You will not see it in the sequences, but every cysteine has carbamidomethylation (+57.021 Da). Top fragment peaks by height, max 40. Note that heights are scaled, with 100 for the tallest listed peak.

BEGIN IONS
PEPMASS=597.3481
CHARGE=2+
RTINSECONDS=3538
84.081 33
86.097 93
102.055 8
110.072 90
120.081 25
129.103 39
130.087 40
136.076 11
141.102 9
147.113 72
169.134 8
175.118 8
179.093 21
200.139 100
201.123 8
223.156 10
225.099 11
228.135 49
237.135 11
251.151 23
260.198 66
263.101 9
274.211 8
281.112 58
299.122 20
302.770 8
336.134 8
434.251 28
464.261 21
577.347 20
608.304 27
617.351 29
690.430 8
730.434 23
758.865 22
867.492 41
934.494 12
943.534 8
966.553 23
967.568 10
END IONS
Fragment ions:
84.081: imm(K-NH3)
86.097: imm(L/I)
102.055: imm(E)
110.072: imm(H)
129.103: y1-H2O+
130.087: y1-NH3+
147.113: y1+
200.139: a2+
223.156: int. HI-CO
228.135: b2+
237.135: int. VH
251.151: int. HI
260.198: y2+
434.251: y7++
464.261: b4+
577.347: b5+
617.351: y5+
690.430: b6+
730.434: y6+
867.492: y7+
934.494: b8+
966.553: y8+
Best hit: NIVHILEDIK - 99%
PTMs: none | Formula: C54H92N14O16 | Theoretical neutral mass: 1192.6816 Da | Precursor mass error: +0.1 ppm | Bond coverage: 7 of 9

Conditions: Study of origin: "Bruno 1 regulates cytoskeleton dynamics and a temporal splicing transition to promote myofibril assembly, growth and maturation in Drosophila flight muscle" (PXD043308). In terms of species, the sample is from Drosophila melanogaster. Conditions of this sample: material: flight muscle. Protease for the digest: trypsin. MS2 spectra: HCD, acquired on Q Exactive HF.